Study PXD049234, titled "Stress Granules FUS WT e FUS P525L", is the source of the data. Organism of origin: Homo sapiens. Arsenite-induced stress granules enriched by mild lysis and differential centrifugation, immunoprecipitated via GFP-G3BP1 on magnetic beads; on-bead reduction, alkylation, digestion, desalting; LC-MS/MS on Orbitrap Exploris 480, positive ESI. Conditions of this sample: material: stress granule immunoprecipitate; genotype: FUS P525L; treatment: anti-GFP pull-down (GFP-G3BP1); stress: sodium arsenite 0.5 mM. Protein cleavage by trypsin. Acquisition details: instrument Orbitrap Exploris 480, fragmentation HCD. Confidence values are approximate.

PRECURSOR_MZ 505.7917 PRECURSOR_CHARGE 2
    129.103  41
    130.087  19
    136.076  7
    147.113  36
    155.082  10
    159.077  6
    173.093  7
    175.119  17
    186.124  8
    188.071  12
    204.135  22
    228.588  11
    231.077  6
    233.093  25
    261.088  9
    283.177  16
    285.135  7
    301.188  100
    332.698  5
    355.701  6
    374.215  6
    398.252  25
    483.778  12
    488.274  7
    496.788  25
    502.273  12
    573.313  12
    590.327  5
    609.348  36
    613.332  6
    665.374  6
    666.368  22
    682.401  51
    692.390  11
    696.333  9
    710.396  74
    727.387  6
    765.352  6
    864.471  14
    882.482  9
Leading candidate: RGLAPNTPGK [0.99]
Modified residues: none
Mass error: +1.9 ppm
Explained intensity: 69%
Backbone bonds with an ion: 5 of 9
Source protein: Protein regulator of cytokinesis 1 (PRC1, O43663)
Residues: 475-484
Species: Homo sapiens
Neutral mass: 1009.569 Da
Residues whose order the peaks leave open: R1-A4, P5-N6
What each peak is: y1-H2O 129.10; y1-NH3 130.09; y1 147.11; internal PG 155.08; y2-H2O 186.12; y2 204.14; y3-H2O 283.18; y3 301.19; b7²⁺ 355.70; b4 398.25; parent-H2O²⁺ 496.79; b6 609.35; y6 613.33; a7 682.40; b7-H2O 692.39; b7 710.40; b9 864.47